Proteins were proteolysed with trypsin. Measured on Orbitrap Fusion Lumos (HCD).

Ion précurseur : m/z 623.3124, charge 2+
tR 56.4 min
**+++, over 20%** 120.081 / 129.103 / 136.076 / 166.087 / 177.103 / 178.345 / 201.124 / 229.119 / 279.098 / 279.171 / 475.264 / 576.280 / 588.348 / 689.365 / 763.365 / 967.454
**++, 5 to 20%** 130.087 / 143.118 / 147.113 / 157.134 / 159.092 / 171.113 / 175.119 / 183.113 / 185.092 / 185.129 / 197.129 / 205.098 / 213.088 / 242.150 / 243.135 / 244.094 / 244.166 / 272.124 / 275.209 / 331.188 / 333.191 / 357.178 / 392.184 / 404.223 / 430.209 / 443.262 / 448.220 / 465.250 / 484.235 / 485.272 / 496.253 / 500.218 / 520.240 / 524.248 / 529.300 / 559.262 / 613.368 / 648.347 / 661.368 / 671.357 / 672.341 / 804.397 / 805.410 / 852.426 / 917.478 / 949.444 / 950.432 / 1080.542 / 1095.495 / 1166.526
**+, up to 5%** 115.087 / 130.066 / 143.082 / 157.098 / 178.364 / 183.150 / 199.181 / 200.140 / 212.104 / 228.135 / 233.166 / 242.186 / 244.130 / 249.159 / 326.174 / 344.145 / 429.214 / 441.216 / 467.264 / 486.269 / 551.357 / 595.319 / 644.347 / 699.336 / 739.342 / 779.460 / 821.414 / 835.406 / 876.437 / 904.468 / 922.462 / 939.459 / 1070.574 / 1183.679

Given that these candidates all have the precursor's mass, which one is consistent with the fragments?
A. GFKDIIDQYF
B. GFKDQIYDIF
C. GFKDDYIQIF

B (GFKDQIYDIF).

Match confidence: 99%
Annotation: 120.081 is immonium F | 136.076 is immonium Y | 166.087 is y1 | 177.103 is a2 | 201.124 is internal-DI-28 | 205.098 is b2 | 229.119 is internal-DI | 242.150 is internal-QI | 244.094 is internal-DQ | 244.130 is internal-KD | 279.098 is internal-YD | 279.171 is y2 | 333.191 is b3 | 357.178 is internal-DQI | 392.184 is internal-IYD | 430.209 is b4-18 | 448.220 is b4 | 484.235 is b8^2 | 485.272 is internal-KDQI | 520.240 is internal-DQIY | 576.280 is b5 | 661.368 is a6 | 671.357 is b6-18 | 672.341 is b6-17 | 689.365 is b6 | 835.406 is b7-17 | 852.426 is b7 | 939.459 is a8 | 949.444 is b8-18 | 950.432 is b8-17 | 967.454 is b8 | 1080.542 is b9